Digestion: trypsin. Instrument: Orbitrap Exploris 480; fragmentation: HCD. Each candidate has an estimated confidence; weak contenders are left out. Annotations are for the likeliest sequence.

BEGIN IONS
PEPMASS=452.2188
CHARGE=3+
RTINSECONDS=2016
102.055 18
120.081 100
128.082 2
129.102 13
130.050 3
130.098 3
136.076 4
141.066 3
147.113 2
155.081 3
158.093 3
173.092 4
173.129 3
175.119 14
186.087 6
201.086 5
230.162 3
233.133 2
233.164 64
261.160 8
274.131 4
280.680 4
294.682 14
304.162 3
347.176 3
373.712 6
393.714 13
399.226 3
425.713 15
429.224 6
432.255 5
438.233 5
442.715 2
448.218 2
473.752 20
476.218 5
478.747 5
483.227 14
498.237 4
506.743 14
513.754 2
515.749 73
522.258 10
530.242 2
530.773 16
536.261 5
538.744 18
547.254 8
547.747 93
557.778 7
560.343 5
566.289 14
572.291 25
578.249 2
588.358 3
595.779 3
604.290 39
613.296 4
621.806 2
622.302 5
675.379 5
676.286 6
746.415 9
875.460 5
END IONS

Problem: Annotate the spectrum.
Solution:
175.119 y(1) +R
230.162 y(3)++ +KR
588.358 y(4) +E
294.682 y(4)++
425.713 y(6)++ +M(ox)D
483.227 y(7)++ +D
547.747 y(8)++ +E
604.290 y(9)++ +I
261.160 b(2) +FI
158.093 y(1)-NH3
393.714 y(6)-CH4SO++
515.749 y(8)-CH4SO++
538.744 y(8)-H2O++
572.291 y(9)-CH4SO++
595.779 y(9)-NH3++
233.164 a(2)
102.055 immonium E
120.081 immonium F

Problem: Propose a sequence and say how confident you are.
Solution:
#1 FIEDM(ox)DEKRR	confident

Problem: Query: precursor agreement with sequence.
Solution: From the calculated m/z, 452.2188, an error of -0.1 ppm follows.

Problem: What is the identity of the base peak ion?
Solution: m/z 120.081 is labelled immonium F, which refers to the immonium ion of phenylalanine.

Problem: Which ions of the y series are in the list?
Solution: y1, y3, y4, y6, y7, y8 and y9.